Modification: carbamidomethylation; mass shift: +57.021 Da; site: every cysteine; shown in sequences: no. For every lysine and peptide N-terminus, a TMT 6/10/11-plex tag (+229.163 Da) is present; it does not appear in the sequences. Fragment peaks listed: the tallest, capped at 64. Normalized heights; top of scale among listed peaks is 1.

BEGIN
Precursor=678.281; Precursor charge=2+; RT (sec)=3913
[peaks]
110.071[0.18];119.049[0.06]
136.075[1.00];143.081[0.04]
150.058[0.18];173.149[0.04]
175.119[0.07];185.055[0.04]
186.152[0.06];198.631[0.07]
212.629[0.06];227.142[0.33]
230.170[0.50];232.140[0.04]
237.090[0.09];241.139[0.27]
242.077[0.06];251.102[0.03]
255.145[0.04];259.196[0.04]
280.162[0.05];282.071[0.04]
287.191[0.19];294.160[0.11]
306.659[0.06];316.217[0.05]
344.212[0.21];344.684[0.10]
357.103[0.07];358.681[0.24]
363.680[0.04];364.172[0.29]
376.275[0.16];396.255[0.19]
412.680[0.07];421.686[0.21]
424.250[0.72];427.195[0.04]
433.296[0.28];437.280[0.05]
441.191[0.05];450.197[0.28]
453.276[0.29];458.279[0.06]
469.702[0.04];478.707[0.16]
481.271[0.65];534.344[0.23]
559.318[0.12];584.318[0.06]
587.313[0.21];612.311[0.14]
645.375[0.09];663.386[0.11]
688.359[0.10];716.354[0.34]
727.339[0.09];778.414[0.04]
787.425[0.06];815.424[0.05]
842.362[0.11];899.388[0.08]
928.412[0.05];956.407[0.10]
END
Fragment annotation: y1+ (150.058); y2+ (237.090); b1+ (287.191); b2+ (344.212); b3+ (481.271); b4+ (612.311); b5+ (727.339); b5++ (364.172); b6+ (842.362); b6++ (421.686); b7+ (899.388); b7++ (450.197); b8+ (956.407); b8++ (478.707); b6-H2O++ (412.680); b7-H2O++ (441.191); b8-H2O++ (469.702); a1+ (259.196); a2+ (316.217); a3+ (453.276); a4+ (584.318); a8+ (928.412); int. YS (251.102); Imm-H (110.071); Imm-Y (136.075); whole tag (230.170)
First choice: GGHMDDGGYSM [0.99]
Modified residues: only the fixed ones | Explained intensity: 52% | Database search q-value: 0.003 | Neutral mass: 1354.547 Da

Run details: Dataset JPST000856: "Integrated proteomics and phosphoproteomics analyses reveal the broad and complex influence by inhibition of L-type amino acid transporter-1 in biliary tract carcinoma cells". The sample is from Homo sapiens. Sample conditions: strain: KKU-055; material: biliary tract cancer cells; extract: whole proteome. Proteolytic enzyme: trypsin. What were the spectra measured on? Q Exactive.